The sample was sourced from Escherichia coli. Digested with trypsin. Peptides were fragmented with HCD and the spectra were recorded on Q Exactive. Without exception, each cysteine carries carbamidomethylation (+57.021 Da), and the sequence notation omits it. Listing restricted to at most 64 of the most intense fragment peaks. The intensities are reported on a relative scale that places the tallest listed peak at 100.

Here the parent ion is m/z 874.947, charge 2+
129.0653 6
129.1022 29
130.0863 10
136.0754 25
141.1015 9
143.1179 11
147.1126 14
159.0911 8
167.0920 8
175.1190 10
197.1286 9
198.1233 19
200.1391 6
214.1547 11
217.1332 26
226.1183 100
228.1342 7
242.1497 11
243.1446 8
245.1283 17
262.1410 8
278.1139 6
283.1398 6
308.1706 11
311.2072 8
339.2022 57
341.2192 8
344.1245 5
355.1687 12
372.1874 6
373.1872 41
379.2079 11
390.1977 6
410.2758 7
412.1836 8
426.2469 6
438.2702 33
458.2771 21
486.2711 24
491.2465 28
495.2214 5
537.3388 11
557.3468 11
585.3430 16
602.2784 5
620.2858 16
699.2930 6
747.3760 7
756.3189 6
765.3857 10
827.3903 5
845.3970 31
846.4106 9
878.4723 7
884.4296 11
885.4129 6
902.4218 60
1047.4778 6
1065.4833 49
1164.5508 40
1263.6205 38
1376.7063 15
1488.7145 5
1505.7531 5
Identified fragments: 147.1126 -> y1 +K; 262.1410 -> y2 +D; 390.1977 -> y3 +Q; 491.2465 -> y4 +T; 620.2858 -> y5 +E; 845.3970 -> y7 +PQ; 902.4218 -> y8 +G; 1065.4833 -> y9 +Y; 1164.5508 -> y10 +V; 1263.6205 -> y11 +V; 1376.7063 -> y12 +I; 245.1283 -> b2 +FP; 373.1872 -> b3 +Q; 486.2711 -> b4 +I; 585.3430 -> b5 +V; 129.1022 -> y1-H2O; 130.0863 -> y1-NH3; 372.1874 -> y3-H2O; 602.2784 -> y5-H2O; 827.3903 -> y7-H2O; 1047.4778 -> y9-H2O; 217.1332 -> a2; 458.2771 -> a4; 557.3468 -> a5; 198.1233 -> internal PQ-CO; 214.1547 -> internal QI-CO; 226.1183 -> internal PQ; 242.1497 -> internal QI; 283.1398 -> internal GPQ; 339.2022 -> internal PQI; 341.2192 -> internal QIV; 412.1836 -> internal GPQE; 438.2702 -> internal PQIV; 537.3388 -> internal PQIVV; 699.2930 -> internal PQETQD; 136.0754 -> Imm-Y
Possible peptides:
#1 FPQIVVYGPQETQDK, probability 99%
Mods: none
Calculated mass: 1747.8781 Da
Protein's organism: Escherichia coli
Order not shown by the fragments: F1-P2, P9-Q10